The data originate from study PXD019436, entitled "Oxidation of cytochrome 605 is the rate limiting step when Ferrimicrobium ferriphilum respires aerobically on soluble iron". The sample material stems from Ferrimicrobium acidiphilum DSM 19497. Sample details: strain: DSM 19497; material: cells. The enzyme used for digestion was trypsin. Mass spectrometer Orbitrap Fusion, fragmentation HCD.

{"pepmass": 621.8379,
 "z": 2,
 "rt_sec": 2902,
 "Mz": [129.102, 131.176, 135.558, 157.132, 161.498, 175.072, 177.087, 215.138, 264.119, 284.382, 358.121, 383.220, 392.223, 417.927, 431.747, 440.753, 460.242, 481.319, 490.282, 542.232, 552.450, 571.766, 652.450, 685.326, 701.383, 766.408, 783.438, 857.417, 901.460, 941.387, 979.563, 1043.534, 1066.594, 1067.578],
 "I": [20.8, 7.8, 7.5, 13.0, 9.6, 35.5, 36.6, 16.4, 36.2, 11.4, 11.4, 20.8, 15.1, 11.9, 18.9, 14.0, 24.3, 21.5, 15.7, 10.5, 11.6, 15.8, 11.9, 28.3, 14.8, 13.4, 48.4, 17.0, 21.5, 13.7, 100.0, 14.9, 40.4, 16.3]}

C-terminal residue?
A, alanine.

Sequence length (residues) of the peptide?
A total of 13 residues.

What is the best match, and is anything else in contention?
KAPALTNSPVSSA [99%]

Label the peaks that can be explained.
177.087,y2
264.119,y3
460.242,y5
1043.534,y11
481.319,b5
783.438,b8
392.223,b8++
440.753,b9++
979.563,b10
490.282,b10++
1066.594,b11
766.408,b8-NH3
383.220,b8-H2O++
431.747,b9-H2O++
175.072,SS internal
215.138,LT internal